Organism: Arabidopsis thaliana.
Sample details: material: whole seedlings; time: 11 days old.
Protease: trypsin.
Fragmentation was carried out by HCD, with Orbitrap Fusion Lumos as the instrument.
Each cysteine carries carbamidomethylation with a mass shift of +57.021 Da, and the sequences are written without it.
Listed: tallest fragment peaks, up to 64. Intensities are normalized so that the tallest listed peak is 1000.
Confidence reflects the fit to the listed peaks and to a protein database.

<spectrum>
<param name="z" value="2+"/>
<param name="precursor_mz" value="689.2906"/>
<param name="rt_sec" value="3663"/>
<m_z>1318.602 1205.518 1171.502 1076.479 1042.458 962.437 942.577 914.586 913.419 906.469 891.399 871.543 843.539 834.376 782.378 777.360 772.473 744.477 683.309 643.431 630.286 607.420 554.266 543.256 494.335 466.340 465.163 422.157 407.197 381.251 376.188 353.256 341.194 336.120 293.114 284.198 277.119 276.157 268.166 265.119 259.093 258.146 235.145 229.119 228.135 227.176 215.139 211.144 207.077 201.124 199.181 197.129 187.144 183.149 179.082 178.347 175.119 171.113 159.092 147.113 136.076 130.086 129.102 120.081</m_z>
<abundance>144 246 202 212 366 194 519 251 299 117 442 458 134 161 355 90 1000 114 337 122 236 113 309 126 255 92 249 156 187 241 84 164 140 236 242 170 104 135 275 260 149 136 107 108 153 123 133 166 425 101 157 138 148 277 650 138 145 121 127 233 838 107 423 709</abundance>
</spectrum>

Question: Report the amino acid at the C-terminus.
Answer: K, that is, lysine.

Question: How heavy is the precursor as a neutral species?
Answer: 1376.567 Da = 2 × (m/z − 1.00728).

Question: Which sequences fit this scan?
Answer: (+43.01)-YEEMVEFMEK [highly likely]

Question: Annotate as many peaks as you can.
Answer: 136.08 imm. Y, 120.08 imm. F, 179.08 a1, 207.08 b1, 129.10 y1-18, 1042.46 y8, 782.38 y6, 683.31 y5, 554.27 y4, 913.42 y7, 465.16 b3, 336.12 b2, 147.11 y1, 1171.50 y9, 407.20 y3, 258.15 y2-18, 276.16 y2, 130.09 y1-17, 376.19 int(VEF)

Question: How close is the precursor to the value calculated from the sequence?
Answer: From the calculated m/z, 689.2887, an error of +2.8 ppm follows.

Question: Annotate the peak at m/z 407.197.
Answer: m/z 407.197 is labelled y3, which refers to the last 3 residues (MEK), charge 1+.